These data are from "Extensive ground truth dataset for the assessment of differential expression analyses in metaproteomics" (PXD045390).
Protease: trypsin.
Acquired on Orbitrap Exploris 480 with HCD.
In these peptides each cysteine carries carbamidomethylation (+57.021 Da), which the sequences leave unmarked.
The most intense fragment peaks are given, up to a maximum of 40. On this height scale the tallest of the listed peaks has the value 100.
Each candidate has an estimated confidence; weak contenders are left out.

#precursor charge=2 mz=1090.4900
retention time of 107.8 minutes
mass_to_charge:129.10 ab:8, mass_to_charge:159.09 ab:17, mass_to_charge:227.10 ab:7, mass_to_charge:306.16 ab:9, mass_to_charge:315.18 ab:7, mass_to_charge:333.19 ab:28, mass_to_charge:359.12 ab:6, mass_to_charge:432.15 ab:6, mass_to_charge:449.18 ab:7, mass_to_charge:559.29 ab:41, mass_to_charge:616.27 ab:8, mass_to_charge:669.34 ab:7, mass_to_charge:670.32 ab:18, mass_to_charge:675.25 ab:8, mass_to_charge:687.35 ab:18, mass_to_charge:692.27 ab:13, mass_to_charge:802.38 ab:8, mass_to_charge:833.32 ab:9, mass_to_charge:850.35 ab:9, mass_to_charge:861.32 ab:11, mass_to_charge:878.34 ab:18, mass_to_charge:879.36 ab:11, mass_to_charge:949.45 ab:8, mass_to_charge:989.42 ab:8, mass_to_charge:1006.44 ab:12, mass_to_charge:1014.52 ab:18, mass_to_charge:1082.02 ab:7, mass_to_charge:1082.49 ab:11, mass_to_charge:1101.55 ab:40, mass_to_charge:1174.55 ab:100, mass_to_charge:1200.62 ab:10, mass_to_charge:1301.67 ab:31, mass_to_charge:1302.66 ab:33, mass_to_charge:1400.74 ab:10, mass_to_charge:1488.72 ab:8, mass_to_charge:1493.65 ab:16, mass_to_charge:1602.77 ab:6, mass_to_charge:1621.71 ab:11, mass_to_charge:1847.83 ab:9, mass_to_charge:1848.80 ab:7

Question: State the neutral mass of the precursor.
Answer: That works out to 2178.965 Da: (m/z − 1.00728) × 2.

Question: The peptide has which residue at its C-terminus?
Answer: K = lysine.

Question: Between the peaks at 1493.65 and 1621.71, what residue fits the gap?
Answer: The spacing comes out at 128.06. That corresponds to glutamine (Q), residue mass 128.06.

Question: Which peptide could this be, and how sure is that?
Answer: WFDENWKPQFDQPEWK
Estimated confidence: 90%

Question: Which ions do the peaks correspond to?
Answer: y2 333.19, y4 559.29, y5 687.35, y6 802.38, y7 949.45, y9 1174.55, y10 1302.66, y11 1488.72, y12 1602.77, b3 449.18, b5 692.27, b6 878.34, b7 1006.44, b9 2+ 616.27, b11 1493.65, b12 1621.71, b14 1847.83, y1-H2O 129.10, y2-H2O 315.18, y5-H2O 669.34, y5-NH3 670.32, b5-NH3 675.25, b6-NH3 861.32, b7-NH3 989.42, a2 306.16, a6 850.35, internal-PE 227.10, internal-DEN 359.12, imm W 159.09
Probably mixed in: SMMTTDLVTVSPEATVAEAAR (2+, m/z 1090.54): y10 1014.52, y11 1101.55, y12 1200.62, y13 1301.67, y14 1400.74